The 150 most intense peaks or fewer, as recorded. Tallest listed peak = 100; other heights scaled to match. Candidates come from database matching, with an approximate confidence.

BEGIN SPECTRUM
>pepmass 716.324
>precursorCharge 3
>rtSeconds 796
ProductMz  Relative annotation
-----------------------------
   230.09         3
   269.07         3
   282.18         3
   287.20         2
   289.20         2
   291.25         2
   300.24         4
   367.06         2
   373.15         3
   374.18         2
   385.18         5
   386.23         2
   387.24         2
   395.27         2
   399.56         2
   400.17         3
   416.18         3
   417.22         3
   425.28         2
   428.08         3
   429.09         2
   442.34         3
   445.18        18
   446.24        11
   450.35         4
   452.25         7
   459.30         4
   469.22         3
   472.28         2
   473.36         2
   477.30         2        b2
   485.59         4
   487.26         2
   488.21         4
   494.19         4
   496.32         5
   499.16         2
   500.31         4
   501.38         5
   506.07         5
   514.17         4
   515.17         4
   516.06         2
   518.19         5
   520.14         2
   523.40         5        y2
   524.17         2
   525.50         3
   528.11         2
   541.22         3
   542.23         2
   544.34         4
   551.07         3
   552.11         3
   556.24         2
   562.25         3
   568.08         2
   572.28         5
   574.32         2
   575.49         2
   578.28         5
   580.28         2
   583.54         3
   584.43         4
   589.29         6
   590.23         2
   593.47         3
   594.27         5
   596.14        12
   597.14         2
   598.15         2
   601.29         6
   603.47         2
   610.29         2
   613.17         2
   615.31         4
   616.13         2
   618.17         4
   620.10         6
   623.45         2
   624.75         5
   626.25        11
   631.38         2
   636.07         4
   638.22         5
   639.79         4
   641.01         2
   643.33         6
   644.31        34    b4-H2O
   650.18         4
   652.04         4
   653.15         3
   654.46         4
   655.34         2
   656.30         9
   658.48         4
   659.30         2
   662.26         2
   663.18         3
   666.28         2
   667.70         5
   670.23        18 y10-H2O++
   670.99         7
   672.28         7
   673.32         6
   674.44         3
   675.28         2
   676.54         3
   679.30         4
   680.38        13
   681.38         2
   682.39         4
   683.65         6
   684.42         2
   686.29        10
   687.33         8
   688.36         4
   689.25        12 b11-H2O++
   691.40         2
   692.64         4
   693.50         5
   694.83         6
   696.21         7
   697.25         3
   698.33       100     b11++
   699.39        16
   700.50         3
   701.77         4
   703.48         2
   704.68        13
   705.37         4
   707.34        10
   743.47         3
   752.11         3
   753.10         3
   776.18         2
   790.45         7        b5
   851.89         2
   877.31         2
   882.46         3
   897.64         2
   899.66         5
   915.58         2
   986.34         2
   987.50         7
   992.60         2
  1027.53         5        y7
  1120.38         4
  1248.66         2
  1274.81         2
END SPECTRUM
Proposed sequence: [TMT6plex]-SC[Carbamidomethyl]NAQSDQGAM[Oxidation]NDM[Oxidation]K[TMT6plex] - 99%
Modifications: a TMT 6/10/11-plex tag on the N-terminus, carbamidomethylation on C2, oxidation on M11, oxidation on M14 and a TMT 6/10/11-plex tag on K15; Source protein: Reversion-inducing cysteine-rich protein with Kazal motifs (RECK, O95980); Precursor neutral mass: 2145.950 Da; Order not fixed by the main ion series: S1-C2, N3-Q5, S6-Q8, G9-M11, N12-D13, M14-K15

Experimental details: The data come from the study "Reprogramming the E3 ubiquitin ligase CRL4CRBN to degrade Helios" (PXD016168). The analysed material came from Homo sapiens. Recorded for this sample: run type: fraction series; strain: Jurkat; material: cells; health: T-cell acute lymphoblastic leukemia cell line; time: 4 hours; tmt channels: vehicle (DMSO) x3, ALV1 1 µM, ALV2 1 µM; fraction: 22. The proteins underwent trypsin digestion. Setup: Orbitrap Fusion Lumos, CID. The fragment scans are low resolution (about ±0.5 m/z).